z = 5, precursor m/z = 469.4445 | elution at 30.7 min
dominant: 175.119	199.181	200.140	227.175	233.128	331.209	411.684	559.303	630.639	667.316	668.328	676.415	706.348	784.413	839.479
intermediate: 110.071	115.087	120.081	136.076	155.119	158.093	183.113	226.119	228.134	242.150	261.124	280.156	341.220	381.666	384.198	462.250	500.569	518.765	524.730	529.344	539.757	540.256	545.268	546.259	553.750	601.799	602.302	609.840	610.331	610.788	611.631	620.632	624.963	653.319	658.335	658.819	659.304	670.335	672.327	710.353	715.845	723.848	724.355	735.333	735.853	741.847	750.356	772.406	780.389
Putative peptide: IINLGPVHPGPLSPEPQPMGVR and a calcium ion in place of two protons (+37.947 Da), position not fixed by the fragments, probability 0.90
Protein: Type 1 phosphatidylinositol 4,5-bisphosphate 4-phosphatase (PIP4P1, Q86T03)
Position in protein: 150-171
Precursor neutral mass: 2342.186 Da
Fragment assignments:
mz,ion
110.07,Imm-H
158.09,y1-NH3+
175.12,y1+
199.18,a2+
200.14,internal IN-CO
226.12,internal PQ
227.18,b2+
228.13,internal IN
280.16,y5++
331.21,y3+
341.22,b3+
384.20,y7-NH3++
462.25,y4+
524.73,y9++
546.26,y15+++
559.30,y5+
611.63,y17+++
630.64,y18+++
668.33,y19+++
670.34,y6-NH3+
706.35,y20+++
741.85,y14-NH3++
750.36,y14++
784.41,y7+

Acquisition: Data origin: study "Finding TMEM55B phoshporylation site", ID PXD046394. Sample origin: Homo sapiens. Sample details: strain: U2OS; material: cells; genotype: TMEM55B wild type-GFP expression (adenovirus); extract: GFP pull-down, gel band, chymotrypsin digest. Tandem mass spectra were obtained on Orbitrap Fusion Lumos by means of HCD fragmentation.